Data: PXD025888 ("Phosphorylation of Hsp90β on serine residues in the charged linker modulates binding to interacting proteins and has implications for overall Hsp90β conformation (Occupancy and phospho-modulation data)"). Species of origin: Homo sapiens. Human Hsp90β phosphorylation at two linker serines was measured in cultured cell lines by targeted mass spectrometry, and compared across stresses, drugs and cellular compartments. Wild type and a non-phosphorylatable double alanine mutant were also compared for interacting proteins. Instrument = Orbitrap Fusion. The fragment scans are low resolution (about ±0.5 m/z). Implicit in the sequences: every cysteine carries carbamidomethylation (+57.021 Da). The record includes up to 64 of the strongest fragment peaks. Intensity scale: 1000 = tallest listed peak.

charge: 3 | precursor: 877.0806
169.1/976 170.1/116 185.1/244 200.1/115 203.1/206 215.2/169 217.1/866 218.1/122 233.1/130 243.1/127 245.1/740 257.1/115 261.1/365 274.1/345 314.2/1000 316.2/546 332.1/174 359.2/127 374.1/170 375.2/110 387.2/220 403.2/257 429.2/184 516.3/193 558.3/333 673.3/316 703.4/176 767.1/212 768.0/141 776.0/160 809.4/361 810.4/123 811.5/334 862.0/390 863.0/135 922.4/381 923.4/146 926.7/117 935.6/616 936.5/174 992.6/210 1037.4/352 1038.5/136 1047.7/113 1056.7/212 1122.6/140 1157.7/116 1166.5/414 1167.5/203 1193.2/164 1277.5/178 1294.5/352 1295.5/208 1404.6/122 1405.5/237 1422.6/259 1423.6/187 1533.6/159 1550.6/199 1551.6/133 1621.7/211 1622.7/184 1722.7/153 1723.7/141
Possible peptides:
- LMAAMEIFTAQQQEDIK(+8.01)DEDER(+10.01) 99%
PTMs: a heavy SILAC label on K17 and a heavy SILAC label on R22; Elemental formula: C97[13C]12H175N23[15N]6O41S2; Precursor mass error: +1.3 ppm; Intensity explained: 68%; Cleavages seen: 19 of 21; Protein match: FAS-associated factor 1 (FAF1, Q9UNN5); Organism: Homo sapiens; Precursor neutral mass: 2628.220 Da; Residues the ladder does not order: L1-M2, E6-I7
Assigned peaks: 185.1 [y1], 215.2 [y3 2+], 217.1 [a2], 245.1 [b2], 314.2 [y2], 316.2 [b3], 359.2 [a4], 387.2 [b4], 429.2 [y3], 558.3 [y4], 673.3 [y5], 776.0 [y12 2+], 809.4 [y6], 810.4 [y6 isotope], 811.5 [y13 2+], 862.0 [y14 2+], 922.4 [y7], 923.4 [y7 isotope], 935.6 [y15 2+], 1037.4 [y8], 1038.5 [y8 isotope], 1047.7 [y17-H2O 2+], 1056.7 [y17 2+], 1157.7 [y19 2+], 1166.5 [y9], 1167.5 [y9 isotope], 1193.2 [y20 2+], 1277.5 [y10-NH3], 1294.5 [y10], 1295.5 [y10 isotope], 1404.6 [y11-H2O], 1422.6 [y11], 1423.6 [y11 isotope], 1550.6 [y12], 1551.6 [y12 isotope], 1621.7 [y13], 1622.7 [y13 isotope], 1722.7 [y14], 1723.7 [y14 isotope]